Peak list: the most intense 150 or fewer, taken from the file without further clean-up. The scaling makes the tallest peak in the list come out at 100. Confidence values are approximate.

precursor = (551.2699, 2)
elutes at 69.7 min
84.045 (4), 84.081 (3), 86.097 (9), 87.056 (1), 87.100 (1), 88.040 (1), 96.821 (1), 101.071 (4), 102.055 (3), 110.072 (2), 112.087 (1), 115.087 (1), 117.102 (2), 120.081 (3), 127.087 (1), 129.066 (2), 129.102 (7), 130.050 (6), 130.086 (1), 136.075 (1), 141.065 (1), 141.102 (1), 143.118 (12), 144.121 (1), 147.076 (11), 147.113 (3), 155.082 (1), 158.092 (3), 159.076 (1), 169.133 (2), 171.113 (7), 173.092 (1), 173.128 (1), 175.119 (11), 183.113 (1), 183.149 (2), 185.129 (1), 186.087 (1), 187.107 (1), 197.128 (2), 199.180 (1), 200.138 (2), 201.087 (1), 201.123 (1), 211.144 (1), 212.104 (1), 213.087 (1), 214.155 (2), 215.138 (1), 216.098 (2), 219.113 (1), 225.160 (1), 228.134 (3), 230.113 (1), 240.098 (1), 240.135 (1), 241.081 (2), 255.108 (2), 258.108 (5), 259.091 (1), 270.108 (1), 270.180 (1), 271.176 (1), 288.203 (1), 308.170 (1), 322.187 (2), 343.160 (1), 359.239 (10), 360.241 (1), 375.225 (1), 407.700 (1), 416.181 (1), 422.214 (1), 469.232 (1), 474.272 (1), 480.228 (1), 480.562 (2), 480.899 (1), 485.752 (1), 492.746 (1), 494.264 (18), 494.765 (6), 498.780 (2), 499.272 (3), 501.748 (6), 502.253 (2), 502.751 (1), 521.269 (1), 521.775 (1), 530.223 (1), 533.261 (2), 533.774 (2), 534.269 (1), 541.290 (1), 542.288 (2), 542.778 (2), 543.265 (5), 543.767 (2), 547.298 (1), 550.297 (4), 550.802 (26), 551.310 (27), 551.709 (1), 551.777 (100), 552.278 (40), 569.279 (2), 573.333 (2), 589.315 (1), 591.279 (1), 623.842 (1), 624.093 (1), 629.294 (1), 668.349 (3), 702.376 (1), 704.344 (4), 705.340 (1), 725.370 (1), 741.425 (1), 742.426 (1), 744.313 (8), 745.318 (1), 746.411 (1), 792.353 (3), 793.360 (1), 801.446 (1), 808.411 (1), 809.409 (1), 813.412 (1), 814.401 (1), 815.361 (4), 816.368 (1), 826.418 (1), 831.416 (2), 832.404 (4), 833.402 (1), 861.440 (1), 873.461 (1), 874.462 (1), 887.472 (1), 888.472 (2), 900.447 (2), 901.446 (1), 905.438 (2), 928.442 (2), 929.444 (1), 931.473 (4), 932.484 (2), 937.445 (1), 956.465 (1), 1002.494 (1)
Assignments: 147.076 is y1 | 533.261 is y5 | 171.113 is b2 | 308.170 is b3 | 422.214 is b4 | 569.279 is b5 | 668.349 is b6 | 725.370 is b7 | 826.418 is b8 | 129.066 is y1-H2O | 130.050 is y1-NH3 | 258.108 is y2-H2O | 259.091 is y2-NH3 | 416.181 is y4-H2O | 808.411 is b8-H2O | 937.445 is b9-H2O | 469.232 is b9-H2O++ | 143.118 is a2 | 541.290 is a5 | 84.045 is imm. E-H2O | 86.097 is imm. L/I | 87.056 is imm. N | 101.071 is imm. Q | 102.055 is imm. E | 110.072 is imm. H | 120.081 is imm. F | 87.100 is imm. L/I isotope | 144.121 is a2 isotope | 534.269 is y5 isotope | 809.409 is b8-H2O isotope
Peptide: LGHNFVGTEQ
Estimated confidence: 0.99
Alternatives: none in contention
Modified residues: none
Monoisotopic mass: 1100.5251 Da
Error: +0.2 ppm
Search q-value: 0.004
Measured neutral mass: 1100.525 Da

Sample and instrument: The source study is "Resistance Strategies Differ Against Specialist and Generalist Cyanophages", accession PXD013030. Recorded for this sample: organism: Synechococcus; treatment: cyanophage infection. The proteins underwent trypsin digestion. How were the spectra acquired? On Q Exactive, using HCD.